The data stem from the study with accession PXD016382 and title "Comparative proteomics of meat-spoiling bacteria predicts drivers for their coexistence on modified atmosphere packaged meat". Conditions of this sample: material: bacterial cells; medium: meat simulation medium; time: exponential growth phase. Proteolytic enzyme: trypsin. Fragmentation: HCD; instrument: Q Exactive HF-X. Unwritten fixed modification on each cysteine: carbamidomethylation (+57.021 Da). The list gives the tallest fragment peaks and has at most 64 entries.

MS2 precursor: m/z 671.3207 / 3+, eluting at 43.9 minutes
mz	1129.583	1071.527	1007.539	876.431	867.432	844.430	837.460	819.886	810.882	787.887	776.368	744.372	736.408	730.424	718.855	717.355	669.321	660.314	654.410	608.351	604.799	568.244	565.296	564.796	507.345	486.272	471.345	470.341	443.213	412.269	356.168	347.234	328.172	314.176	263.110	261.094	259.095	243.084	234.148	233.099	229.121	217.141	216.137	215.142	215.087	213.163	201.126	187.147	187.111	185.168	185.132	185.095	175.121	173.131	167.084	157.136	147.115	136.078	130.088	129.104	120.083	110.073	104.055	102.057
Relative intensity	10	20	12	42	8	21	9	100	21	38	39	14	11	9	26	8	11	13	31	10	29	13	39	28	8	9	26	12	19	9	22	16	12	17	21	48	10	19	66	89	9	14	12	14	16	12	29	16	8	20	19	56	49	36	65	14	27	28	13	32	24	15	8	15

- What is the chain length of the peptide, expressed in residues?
  Residues: 17.

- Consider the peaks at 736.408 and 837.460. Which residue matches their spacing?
  The gap comes to 101.052. The residue that fits is threonine (T), residue mass 101.048.

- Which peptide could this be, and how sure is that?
  EMLSDVEHSM(ox)TQNFISK
How sure: almost certain, 99%

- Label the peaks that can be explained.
  147.12 y1, 234.15 y2, 347.23 y3, 608.35 y5, 736.41 y6, 837.46 y7, 1071.53 y9, 604.80 y10++, 669.32 y11++, 718.86 y12++, 776.37 y13++, 819.89 y14++, 876.43 y15++, 261.09 b2, 129.10 y1-H2O, 130.09 y1-NH3, 216.14 y2-H2O, 660.31 y11-H2O++, 744.37 y13-CH4SO++, 787.89 y14-CH4SO++, 810.88 y14-H2O++, 844.43 y15-CH4SO++, 867.43 y15-H2O++, 243.08 b2-H2O, 356.17 b3-H2O, 102.06 a1, 233.10 a2, 173.13 internal-LS-CO, 201.13 internal-LS, 229.12 internal-VE, 104.06 immonium M, 110.07 immonium H, 120.08 immonium F